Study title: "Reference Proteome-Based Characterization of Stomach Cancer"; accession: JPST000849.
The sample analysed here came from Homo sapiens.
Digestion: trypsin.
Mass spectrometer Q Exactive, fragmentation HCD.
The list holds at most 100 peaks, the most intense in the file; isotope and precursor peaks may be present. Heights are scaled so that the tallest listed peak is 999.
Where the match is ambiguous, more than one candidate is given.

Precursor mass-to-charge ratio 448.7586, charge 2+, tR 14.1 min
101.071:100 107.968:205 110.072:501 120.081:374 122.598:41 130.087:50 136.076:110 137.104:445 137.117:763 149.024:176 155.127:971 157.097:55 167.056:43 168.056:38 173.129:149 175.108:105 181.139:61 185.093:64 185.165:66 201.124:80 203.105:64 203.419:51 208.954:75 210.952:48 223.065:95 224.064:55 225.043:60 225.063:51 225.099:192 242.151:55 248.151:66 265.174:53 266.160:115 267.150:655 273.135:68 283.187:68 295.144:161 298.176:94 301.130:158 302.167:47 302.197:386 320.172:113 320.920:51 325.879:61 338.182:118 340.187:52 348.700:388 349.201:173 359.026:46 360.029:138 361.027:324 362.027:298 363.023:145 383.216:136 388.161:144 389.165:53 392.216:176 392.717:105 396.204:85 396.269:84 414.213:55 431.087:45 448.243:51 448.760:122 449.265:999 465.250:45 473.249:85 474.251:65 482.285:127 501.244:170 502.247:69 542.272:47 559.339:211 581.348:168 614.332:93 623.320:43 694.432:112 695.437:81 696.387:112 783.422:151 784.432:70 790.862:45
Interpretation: LSHYLQK(+8.01)
Posterior probability: 99%
Monoisotopic mass: 895.5007 Da | Error: +2.2 ppm | Intensity explained: 44% | Bond coverage: 6 of 6 | Measured neutral mass: 895.503 Da | Residues the ladder does not order: none
Annotated peaks: y1 +K(+8.01) (155.13), y2 +Q (283.19), y3 +L (396.27), y4 +Y (559.34), y5 +H (696.39), y5++ (348.70), y6 +S (783.42), y6++ (392.22), b2 +LS (201.12), b3 +H (338.18), b4 +Y (501.24), b5 +L (614.33), y1-H2O (137.12), y2-H2O (265.17), y2-NH3 (266.16), y5-NH3++ (340.19), y6-H2O++ (383.22), b3-H2O (320.17), a2 (173.13), a4 (473.25), prec++ (448.76), int SHY (388.16), int HYL (414.21), int HYLQ (542.27), imm(Q) (101.07), imm(H) (110.07), imm(Y) (136.08), y5++ isotope (349.20), int SHY isotope (389.17), y6++ isotope (392.72), b4 isotope (502.25), y6 isotope (784.43)